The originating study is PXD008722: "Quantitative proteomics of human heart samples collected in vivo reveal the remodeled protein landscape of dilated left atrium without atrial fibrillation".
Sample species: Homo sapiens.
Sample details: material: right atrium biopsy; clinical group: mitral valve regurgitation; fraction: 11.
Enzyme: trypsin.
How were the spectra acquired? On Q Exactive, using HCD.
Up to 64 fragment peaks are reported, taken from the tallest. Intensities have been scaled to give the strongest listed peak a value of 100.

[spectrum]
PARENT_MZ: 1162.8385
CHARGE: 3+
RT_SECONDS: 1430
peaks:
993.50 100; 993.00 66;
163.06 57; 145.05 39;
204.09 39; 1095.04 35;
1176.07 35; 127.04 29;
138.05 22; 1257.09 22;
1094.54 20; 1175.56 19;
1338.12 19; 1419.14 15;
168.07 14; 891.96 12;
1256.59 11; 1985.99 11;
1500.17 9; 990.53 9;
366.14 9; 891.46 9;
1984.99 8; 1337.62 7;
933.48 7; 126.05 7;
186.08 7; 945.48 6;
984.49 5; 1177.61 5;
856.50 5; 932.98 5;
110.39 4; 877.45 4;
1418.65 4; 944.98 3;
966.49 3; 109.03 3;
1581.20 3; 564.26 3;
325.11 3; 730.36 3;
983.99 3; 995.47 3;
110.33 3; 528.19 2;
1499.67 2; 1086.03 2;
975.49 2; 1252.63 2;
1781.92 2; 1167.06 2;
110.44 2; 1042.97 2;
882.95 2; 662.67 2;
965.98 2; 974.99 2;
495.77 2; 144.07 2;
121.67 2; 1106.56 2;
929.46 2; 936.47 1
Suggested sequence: TN(+1702.58)VSKFDLPNREAYK via the M+2 peak, probability 0.90
Theoretical neutral mass: 3483.4921 Da
Bond coverage: 3 of 14
Protein match: Sarcalumenin (SRL, Q86TD4)
Position in protein: 388-402
Organism: Homo sapiens
Residues whose order the peaks leave open: T1-K5, F6-D7, P9-K15
Fragment ions: Y1++ isotope (993.50), Y1++ (993.00), ox HexNAc (204.09), Y2++ isotope (1095.04), Y3++ isotope (1176.07), ox HexNAc fragment (138.05), Y4++ isotope (1257.09), Y2++ (1094.54), Y3++ (1175.56), Y5++ isotope (1338.12), ox HexNAc-2H2O (168.07), Y0++ isotope (891.96), Y4++ (1256.59), Y1 isotope (1985.99), y8 (990.53), ox HexHexNAc (366.14), Y0++ (891.46), Y1 (1984.99), Y5++ (1337.62), ox HexNAc-H2O (186.08), y7 (877.45), ox Hex2HexNAc (528.19), y10 (1252.63), Y0 (1781.92), y8++ (495.77), ox HexNAc fragment (144.07)